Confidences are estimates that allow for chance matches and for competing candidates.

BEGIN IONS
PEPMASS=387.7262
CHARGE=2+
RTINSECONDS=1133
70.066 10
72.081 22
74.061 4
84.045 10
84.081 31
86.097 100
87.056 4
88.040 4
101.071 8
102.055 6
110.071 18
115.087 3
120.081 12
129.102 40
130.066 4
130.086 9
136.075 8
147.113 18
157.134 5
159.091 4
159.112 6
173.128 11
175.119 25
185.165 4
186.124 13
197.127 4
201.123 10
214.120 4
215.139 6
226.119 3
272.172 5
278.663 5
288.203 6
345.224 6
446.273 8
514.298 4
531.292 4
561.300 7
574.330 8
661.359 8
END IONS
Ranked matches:
1) LSQTGLR (prob. 99%)
Modifications: none | Elemental formula: C32H59N11O11 | Calculated monoisotopic mass: 773.4396 Da | Intensity explained: 45% | Cleavages seen: 6 of 6 | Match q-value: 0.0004 | Protein: hydroxymethylglutaryl-CoA lyase (100120133, A0A7M7G7W0) | Location: 57-63 | Order taken from the database: none
Marked peaks: 175.119 -> y1, 288.203 -> y2, 345.224 -> y3, 446.273 -> y4, 574.330 -> y5, 661.359 -> y6, 201.123 -> b2, 278.663 -> y5-H2O^2+, 173.128 -> a2, 74.061 -> Imm-T, 84.045 -> Imm-Q-NH3, 86.097 -> Imm-L/I, 101.071 -> Imm-Q

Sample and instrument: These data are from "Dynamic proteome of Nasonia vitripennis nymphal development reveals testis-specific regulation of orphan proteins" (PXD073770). Sampled organism(s): Nasonia vitripennis. Enzyme: trypsin. The data come from Q Exactive HF.